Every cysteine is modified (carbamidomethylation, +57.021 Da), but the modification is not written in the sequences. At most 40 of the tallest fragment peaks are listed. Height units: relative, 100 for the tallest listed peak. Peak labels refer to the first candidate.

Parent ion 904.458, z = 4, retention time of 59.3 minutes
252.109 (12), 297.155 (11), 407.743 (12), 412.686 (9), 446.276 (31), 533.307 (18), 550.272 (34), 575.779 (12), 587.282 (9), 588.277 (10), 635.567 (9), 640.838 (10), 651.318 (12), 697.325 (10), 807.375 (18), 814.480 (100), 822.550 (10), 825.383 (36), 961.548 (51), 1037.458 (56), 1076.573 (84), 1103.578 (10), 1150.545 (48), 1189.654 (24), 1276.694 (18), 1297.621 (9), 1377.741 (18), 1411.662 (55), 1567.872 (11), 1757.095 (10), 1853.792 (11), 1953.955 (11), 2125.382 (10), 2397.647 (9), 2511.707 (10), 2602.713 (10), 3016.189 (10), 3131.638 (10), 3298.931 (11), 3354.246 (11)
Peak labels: 446.276 y3 +WLK, 533.307 y4 +S, 814.480 y7 +PAL, 407.743 y7^2+, 961.548 y8 +F, 1076.573 y9 +D, 1189.654 y10 +L, 1276.694 y11 +S, 1377.741 y12 +T, 252.109 b2 +HN, 550.272 b5 +IGQ, 651.318 b6 +T, 825.383 b8 +SS, 1037.458 b10 +PD, 1150.545 b11 +I, 575.779 b11^2+, 1297.621 b12 +F, 1411.662 b13 +N, 807.375 b8-H2O, 697.325 b13-H2O^2+, 297.155 int PQA, 587.282 int PDIFN
What it could be:
  HNIGQTSSPDIFNPQAGSITTATSLDFPALSWLK	90%
Modified residues: none; Calculated monoisotopic mass: 3613.8053 Da; Matched intensity: 79%; Organism: Glycine max; Observed mass: 3613.803 Da; Order not shown by the fragments: H1-N2, I3-Q5, P9-D10, P14-A22, P28-L30, W32-K34

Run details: Sample source (organism): Glycine max. The sample was digested using trypsin. Note that the data were acquired on Q Exactive with HCD fragmentation.